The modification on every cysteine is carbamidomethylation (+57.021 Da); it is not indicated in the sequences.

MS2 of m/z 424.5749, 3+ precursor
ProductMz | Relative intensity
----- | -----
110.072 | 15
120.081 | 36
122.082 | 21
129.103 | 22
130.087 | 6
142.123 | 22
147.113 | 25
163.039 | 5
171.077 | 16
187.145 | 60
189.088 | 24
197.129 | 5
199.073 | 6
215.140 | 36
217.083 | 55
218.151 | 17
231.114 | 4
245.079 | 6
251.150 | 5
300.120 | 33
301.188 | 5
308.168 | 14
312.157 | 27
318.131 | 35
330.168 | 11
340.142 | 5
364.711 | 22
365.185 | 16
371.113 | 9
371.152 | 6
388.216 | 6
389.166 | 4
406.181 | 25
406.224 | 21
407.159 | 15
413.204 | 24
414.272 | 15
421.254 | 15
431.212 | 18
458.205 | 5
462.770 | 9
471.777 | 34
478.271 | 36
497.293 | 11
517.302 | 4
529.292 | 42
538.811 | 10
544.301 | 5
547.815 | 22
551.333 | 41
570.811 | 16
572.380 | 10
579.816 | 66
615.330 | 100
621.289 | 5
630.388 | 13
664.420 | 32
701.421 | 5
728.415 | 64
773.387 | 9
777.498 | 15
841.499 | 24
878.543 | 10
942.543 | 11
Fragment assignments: y1 +K = 147.11; y2 +A = 218.15; y3 +M(ox) = 365.19; y4 +L = 478.27; y5 +H = 615.33; y5(2+) = 308.17; y6 +I = 728.42; y6(2+) = 364.71; y7 +L = 841.50; y7(2+) = 421.25; y8 +T = 942.54; y8(2+) = 471.78; y9(2+) +D = 529.29; y10(2+) +T = 579.82; b2 +IT = 215.14; b3 +D = 330.17; b4 +T = 431.21; b5 +L = 544.30; y1-H2O = 129.10; y1-NH3 = 130.09; y3-CH4SO = 301.19; y4-CH4SO = 414.27; y5-CH4SO = 551.33; y6-CH4SO = 664.42; y7-CH4SO = 777.50; y8-CH4SO = 878.54; y8-H2O(2+) = 462.77; y9-CH4SO(2+) = 497.29; y10-CH4SO(2+) = 547.82; y10-H2O(2+) = 570.81; b2-H2O = 197.13; b3-H2O = 312.16; b4-H2O = 413.20; a2 = 187.15; internal TD-CO = 189.09; internal TD-H2O = 199.07; internal TD = 217.08; internal IH = 251.15; internal TDT-H2O = 300.12; internal TDT = 318.13; imm(H) = 110.07
ID: ITDTLIHLM(ox)AK (confidence 99%)
Modifications: oxidation on M9; Elemental formula: C56H98N14O17S; Precursor mass error: +5.8 ppm; Cleavages seen: 10 of 10; From protein: Estrogen receptor (ESR1, P03372); Precursor neutral mass: 1270.703 Da; Order not shown by the fragments: none

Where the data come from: The sample derives from Homo sapiens. Proteins were subjected to digestion with trypsin. The method of fragmentation was HCD.